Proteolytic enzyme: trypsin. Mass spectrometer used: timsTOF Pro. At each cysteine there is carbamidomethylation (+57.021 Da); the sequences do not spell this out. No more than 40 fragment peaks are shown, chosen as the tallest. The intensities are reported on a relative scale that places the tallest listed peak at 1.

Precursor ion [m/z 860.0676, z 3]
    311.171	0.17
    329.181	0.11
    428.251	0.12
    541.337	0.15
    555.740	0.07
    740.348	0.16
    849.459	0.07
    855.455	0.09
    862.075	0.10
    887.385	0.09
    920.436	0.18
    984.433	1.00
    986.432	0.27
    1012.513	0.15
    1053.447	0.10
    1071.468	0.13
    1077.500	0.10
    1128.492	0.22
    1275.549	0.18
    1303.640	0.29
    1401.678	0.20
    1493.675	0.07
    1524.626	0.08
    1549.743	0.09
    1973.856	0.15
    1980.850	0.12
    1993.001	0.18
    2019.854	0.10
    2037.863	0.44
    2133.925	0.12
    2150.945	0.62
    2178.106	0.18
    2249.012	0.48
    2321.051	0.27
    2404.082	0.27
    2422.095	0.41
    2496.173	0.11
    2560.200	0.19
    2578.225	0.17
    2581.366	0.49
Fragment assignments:
y6	740.348
y7	887.385
y8	984.433
y9	1071.468
y10	1128.492
y11	1275.549
y16	1980.850
y17	2037.863
y18	2150.945
y20	2321.051
y21	2422.095
b4	329.181
b5	428.251
b6	541.337
b9	849.459
b10	1012.513
b12	1303.640
y8-CH4SO	920.436
y9-H2O	1053.447
y10-H2O 2+	555.740
y17-CH4SO	1973.856
y17-H2O	2019.854
y18-NH3	2133.925
y21-H2O	2404.082
b4-H2O	311.171
First choice: GVTAVIGNHYYQFGSPM[Oxidation]IMM[Oxidation]MAK, doubtful / GVTAVIGNHYYQFGSPM[Oxidation]IM[Oxidation]MMAK, doubtful / GVTAVIGNHYYQFGSPM[Oxidation]IMMM[Oxidation]AK, doubtful
Precursor neutral mass: 2577.181 Da